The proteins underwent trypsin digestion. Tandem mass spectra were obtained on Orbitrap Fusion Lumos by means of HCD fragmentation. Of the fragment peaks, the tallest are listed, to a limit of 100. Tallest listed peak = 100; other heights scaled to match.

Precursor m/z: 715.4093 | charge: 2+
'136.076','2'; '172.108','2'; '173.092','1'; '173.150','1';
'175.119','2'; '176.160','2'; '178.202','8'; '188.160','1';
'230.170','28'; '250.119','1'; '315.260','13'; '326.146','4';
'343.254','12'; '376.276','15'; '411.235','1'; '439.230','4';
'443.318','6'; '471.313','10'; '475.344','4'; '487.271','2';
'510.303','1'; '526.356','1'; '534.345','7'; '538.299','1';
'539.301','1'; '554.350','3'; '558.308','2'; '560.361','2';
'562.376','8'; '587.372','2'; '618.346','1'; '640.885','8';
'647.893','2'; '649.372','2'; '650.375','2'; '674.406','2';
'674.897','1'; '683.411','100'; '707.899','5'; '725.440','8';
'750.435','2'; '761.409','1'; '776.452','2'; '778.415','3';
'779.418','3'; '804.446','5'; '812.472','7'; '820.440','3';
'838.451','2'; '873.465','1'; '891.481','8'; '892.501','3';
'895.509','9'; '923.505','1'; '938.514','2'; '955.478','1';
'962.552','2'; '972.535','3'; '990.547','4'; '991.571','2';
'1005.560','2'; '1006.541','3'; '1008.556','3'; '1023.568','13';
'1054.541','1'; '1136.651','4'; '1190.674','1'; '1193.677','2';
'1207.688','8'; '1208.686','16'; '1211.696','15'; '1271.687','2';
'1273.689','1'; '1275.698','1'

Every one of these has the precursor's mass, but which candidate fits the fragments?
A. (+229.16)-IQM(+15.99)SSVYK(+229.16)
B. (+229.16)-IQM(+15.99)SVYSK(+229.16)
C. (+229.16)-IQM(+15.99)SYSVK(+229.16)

It is C, (+229.16)-IQM(+15.99)SYSVK(+229.16). b and y ions that find a matching peak: 8 for A, 8 for B and 10 for C.

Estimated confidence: 0.99
Fragment ions:
136.076	imm Y
230.170	tag ion
315.260	a(1)
343.254	b(1)
376.276	y(1)
443.318	a(2)
471.313	b(2)
475.344	y(2)
554.350	b(3)-CH4SO
562.376	y(3)
618.346	b(3)
683.411	precursor-CH4SO(2+)
725.440	y(4)
804.446	b(5)-CH4SO
812.472	y(5)
891.481	b(6)-CH4SO
895.509	y(6)-CH4SO
955.478	b(6)
990.547	b(7)-CH4SO
1023.568	y(7)-CH4SO
1054.541	b(7)